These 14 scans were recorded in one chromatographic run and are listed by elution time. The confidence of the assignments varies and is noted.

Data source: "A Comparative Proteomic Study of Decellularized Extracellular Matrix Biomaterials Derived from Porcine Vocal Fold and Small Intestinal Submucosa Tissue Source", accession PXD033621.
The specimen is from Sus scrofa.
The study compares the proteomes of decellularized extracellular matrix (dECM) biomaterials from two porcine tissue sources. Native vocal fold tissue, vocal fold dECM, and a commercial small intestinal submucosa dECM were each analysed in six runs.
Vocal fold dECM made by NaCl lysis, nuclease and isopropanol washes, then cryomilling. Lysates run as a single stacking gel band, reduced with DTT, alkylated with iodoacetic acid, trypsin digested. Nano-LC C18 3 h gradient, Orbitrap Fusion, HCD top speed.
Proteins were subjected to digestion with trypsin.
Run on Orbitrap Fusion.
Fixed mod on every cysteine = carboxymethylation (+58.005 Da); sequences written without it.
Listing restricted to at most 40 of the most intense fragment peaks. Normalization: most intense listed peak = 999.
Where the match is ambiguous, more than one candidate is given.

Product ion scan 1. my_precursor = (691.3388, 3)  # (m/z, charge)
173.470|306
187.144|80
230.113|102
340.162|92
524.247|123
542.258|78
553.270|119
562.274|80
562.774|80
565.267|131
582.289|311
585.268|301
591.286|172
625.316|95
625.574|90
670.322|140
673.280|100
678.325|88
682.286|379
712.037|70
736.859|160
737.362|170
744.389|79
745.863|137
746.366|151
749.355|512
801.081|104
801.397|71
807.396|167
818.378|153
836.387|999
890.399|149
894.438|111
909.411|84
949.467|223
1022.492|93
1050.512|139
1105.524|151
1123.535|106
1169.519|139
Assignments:
591.286: y5
749.355: y7
836.387: y8
949.467: y9
1050.512: y10
745.863: y15 2+
340.162: b4
582.289: b6
807.396: b9
894.438: b10
1022.492: b11
1123.535: b12
818.378: y8-H2O
736.859: y15-H2O 2+
565.267: b6-NH3
1105.524: b12-H2O
230.113: QT internal
542.258: PGASQT internal
737.362: y15-H2O 2+ iso1
746.366: y15 2+ iso1
Proposed peptide: GPGQELPGASQTLSGTSNSQR [0.90]
Modifications: none
Calculated mass: 2070.9930 Da
Cleavages seen: 9 of 20
Organism: Sus scrofa

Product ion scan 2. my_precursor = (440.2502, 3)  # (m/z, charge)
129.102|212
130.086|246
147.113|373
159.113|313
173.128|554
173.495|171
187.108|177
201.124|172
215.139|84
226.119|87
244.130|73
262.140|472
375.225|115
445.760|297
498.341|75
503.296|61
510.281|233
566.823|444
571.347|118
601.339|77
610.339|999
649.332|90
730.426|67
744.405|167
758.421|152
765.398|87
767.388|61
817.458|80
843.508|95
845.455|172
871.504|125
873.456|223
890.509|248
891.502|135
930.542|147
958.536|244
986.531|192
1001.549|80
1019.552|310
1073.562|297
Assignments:
147.113: y1
262.140: y2
375.225: y3
571.347: y5
890.509: y7
445.760: y7 2+
1019.552: y8
510.281: y8 2+
566.823: y9 2+
610.339: y10 2+
187.108: b2
845.455: b7
129.102: y1-H2O
130.086: y1-NH3
244.130: y2-H2O
1001.549: y8-H2O
601.339: y10-H2O 2+
159.113: a2
817.458: a7
173.128: SL-CO internal
201.124: SL internal
Proposed peptide: VSLEYRPVIDK [0.99]
Modifications: none
Calculated mass: 1317.7293 Da
Cleavages seen: 9 of 10

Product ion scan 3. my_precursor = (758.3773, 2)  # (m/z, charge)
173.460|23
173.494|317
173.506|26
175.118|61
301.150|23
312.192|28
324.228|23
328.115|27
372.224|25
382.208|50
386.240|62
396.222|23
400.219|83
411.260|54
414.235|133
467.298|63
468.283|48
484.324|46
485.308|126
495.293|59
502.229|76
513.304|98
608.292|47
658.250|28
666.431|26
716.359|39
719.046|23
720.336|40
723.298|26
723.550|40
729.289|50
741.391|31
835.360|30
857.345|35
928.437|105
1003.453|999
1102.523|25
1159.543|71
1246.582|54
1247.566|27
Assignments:
720.336: y7
835.360: y8
1003.453: y10
502.229: y10 2+
1102.523: y11
1159.543: y12
1246.582: y13
414.235: b5
513.304: b6
400.219: y4-NH3
396.222: b5-H2O
495.293: b6-H2O
386.240: a5
485.308: a6
Proposed peptide: VGLSGVPADACAAAQK [0.90]
Modifications: only the fixed ones
Calculated mass: 1514.7399 Da
Cleavages seen: 6 of 15
Organism: Sus scrofa

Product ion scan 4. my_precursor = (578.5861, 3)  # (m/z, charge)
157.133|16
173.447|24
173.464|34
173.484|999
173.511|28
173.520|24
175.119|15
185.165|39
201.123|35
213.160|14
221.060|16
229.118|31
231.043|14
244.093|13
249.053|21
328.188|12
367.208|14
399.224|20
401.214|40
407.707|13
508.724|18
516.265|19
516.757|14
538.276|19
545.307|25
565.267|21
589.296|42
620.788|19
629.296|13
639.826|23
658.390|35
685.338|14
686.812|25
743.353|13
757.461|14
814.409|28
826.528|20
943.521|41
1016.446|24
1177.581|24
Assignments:
175.119: y1
401.214: y3
538.276: y4
685.338: y5
1016.446: y8
508.724: y8 2+
565.267: y9 2+
629.296: y10 2+
686.812: y11 2+
743.353: y12 2+
249.053: b2
620.788: y10-NH3 2+
231.043: b2-H2O
221.060: a2
Proposed peptide: CSLDQLDDTFHPER [0.90]
Modifications: only the fixed ones
Calculated mass: 1732.7363 Da
Cleavages seen: 9 of 13

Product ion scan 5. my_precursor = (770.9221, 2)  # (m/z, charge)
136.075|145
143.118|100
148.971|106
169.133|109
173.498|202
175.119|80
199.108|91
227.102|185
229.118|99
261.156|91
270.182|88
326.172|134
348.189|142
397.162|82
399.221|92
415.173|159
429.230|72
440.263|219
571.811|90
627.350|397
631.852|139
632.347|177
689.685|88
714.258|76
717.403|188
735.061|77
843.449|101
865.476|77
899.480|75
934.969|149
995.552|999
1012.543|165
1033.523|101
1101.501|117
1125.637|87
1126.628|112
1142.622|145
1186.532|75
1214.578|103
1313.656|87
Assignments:
627.350: y6
995.552: y10
1142.622: y11
571.811: y11 2+
270.182: b3
399.221: b4
143.118: a2
Proposed peptide: GLVEFPSAIPQTGPK [0.90]
Modifications: none
Calculated mass: 1539.8297 Da
Cleavages seen: 4 of 14
Organism: Sus scrofa

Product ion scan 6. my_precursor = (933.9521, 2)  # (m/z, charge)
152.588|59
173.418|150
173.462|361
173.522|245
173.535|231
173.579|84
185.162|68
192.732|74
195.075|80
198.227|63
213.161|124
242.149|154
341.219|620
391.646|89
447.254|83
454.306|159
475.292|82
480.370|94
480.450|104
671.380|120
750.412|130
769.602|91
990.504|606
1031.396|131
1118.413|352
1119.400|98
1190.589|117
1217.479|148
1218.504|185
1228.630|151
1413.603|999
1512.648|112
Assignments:
1031.396: y8
1118.413: y9
1217.479: y10
1413.603: y12
213.161: b2
341.219: b3
454.306: b4
185.162: a2
242.149: LQ internal
Proposed peptide: VLQLPVVSGTCECFQK [0.90]
Modifications: only the fixed ones
Calculated mass: 1865.8903 Da
Cleavages seen: 6 of 15

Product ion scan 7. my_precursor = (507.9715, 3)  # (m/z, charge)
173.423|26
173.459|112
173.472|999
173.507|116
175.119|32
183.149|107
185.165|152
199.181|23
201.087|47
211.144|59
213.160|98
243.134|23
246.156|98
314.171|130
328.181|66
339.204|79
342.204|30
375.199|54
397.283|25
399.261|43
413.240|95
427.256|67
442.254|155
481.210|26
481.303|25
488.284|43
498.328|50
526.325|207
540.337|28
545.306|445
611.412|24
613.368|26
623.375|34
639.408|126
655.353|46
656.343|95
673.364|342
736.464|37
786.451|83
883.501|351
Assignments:
175.119: y1
246.156: y2
375.199: y3
488.284: y4
545.306: y5
673.364: y6
786.451: y7
883.501: y8
442.254: y8 2+
213.160: b2
342.204: b3
413.240: b4
526.325: b5
639.408: b6
736.464: b7
655.353: y6-H2O
656.343: y6-NH3
328.181: y6-H2O 2+
185.165: a2
498.328: a5
611.412: a6
183.149: IP-CO internal
201.087: EA internal
211.144: IP internal
243.134: LE internal
314.171: LEA internal
339.204: PLQ internal
427.256: LEAL internal
Proposed peptide: VLEALIPLQGLEAR [0.99]
Modifications: none
Calculated mass: 1520.8926 Da
Cleavages seen: 12 of 13

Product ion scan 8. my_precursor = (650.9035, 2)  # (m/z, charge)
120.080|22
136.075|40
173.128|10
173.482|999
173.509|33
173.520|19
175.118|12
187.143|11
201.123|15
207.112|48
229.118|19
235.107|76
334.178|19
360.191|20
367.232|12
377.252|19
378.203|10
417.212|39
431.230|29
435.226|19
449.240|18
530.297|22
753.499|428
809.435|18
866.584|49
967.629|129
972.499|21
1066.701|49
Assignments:
175.118: y1
753.499: y7
377.252: y7 2+
866.584: y8
967.629: y9
1066.701: y10
235.107: b2
334.178: b3
435.226: b4
417.212: b4-H2O
530.297: b5-H2O
207.112: a2
173.128: VT-CO internal
201.123: VT internal
136.075: Imm-Y
Proposed peptide: YAVTLPALLLAR [0.90]
Modifications: none
Calculated mass: 1299.7915 Da
Cleavages seen: 5 of 11

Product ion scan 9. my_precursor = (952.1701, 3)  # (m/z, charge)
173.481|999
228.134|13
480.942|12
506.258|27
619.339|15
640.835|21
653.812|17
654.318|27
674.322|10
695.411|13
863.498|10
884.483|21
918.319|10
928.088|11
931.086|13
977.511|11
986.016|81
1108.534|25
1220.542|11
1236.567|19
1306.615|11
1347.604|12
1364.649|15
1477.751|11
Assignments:
506.258: y5
619.339: y6
1108.534: y10
1364.649: y12
1477.751: y13
986.016: y18 2+
228.134: b2
884.483: b9
1347.604: y12-NH3
674.322: y12-NH3 2+
977.511: y18-NH3 2+
695.411: b7-H2O
Proposed peptide: VQLATSIGNPPVSLLQQCTNILSQGSK [0.90]
Modifications: only the fixed ones
Calculated mass: 2853.4906 Da
Cleavages seen: 7 of 26

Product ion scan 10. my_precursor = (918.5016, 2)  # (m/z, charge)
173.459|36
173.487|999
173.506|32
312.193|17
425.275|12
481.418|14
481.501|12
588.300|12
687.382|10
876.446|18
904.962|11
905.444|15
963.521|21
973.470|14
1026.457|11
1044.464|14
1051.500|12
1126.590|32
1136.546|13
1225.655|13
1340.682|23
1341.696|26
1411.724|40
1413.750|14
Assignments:
588.300: y6
687.382: y7
963.521: y9
1126.590: y10
1225.655: y11
1340.682: y12
1411.724: y13
312.193: b3
425.275: b4
1341.696: y12 iso1
Proposed peptide: TPLIADVYYIVGGTTPR [0.90]
Modifications: none
Calculated mass: 1834.9829 Da
Cleavages seen: 8 of 16

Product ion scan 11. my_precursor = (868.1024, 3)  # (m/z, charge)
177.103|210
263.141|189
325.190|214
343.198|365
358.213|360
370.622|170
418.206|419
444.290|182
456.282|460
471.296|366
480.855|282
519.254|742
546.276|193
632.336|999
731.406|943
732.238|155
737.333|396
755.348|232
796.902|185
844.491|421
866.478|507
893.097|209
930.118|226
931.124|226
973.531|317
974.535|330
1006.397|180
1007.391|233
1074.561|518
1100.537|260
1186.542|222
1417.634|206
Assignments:
418.206: y3
519.254: y4
632.336: y5
731.406: y6
844.491: y7
973.531: y8
343.198: b3
456.282: b4
325.190: b3-H2O
974.535: y8 iso1
Proposed peptide: LTQLPEAIGDCESLTELVLTENR [0.90]
Modifications: only the fixed ones
Calculated mass: 2601.2844 Da
Cleavages seen: 8 of 22
Organism: Sus scrofa

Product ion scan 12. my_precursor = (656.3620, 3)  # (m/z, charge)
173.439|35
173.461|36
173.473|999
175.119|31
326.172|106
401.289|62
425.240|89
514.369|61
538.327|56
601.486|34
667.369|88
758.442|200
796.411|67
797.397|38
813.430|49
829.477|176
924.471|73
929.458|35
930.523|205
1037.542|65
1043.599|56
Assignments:
175.119: y1
401.289: y3
514.369: y4
758.442: y6
829.477: y7
930.523: y8
1043.599: y9
326.172: b3
425.240: b4
538.327: b5
667.369: b6
796.411: b7
924.471: b8
1037.542: b9
Proposed peptide: DPLVLEEQLTADEILIR [0.99]
Modifications: none
Calculated mass: 1966.0623 Da
Cleavages seen: 12 of 16

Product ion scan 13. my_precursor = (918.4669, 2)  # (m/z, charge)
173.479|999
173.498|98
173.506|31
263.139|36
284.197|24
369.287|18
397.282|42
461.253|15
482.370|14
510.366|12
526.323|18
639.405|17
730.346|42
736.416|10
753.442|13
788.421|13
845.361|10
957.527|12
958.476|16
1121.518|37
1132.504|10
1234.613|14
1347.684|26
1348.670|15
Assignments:
730.346: y6
845.361: y7
1121.518: y9
1234.613: y10
1347.684: y11
Proposed peptide: AGFGGVLLYIDPCDLPK [0.90]
Modifications: only the fixed ones
Calculated mass: 1834.9175 Da
Cleavages seen: 5 of 16

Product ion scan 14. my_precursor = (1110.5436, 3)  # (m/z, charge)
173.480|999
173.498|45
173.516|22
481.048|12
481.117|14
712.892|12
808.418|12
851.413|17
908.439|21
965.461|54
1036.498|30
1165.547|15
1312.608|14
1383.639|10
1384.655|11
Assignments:
851.413: y7
908.439: y8
965.461: y9
1036.498: y10
1165.547: y11
1312.608: y12
1383.639: y13
Proposed peptide: LLIGQEPLSYQCLVTTEAFEAGGPYSDLEK [0.60]